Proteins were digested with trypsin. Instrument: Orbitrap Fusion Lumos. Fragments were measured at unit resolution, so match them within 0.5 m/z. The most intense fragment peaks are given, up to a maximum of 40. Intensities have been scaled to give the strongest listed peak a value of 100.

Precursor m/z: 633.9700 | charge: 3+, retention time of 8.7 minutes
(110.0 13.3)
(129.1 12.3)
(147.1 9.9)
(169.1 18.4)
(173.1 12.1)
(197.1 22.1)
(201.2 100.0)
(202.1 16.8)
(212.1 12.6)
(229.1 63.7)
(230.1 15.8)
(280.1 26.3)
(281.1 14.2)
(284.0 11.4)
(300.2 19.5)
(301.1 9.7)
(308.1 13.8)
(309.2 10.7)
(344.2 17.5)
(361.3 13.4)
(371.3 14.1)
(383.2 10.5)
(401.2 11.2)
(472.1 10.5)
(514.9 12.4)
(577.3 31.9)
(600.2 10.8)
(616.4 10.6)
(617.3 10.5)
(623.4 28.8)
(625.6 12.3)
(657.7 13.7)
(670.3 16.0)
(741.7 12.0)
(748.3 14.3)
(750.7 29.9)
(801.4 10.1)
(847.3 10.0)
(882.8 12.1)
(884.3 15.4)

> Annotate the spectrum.
147.1 (y1 +K); 284.0 (y2 +H); 371.3 (y3 +S); 670.3 (y6 +ALD); 514.9 (y9++ +PC[+57.0215]T); 750.7 (y13++); 229.1 (b2 +DL); 300.2 (b3 +A); 401.2 (b4 +T); 129.1 (y1-H2O); 383.2 (b4-H2O); 201.2 (a2); 110.0 (Imm-H)

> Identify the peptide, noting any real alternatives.
DLATPVM[+15.9949]QPC[+57.0215]TALDSHK (99%)

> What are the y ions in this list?
y1, y2, y3, y6, y9 and y13.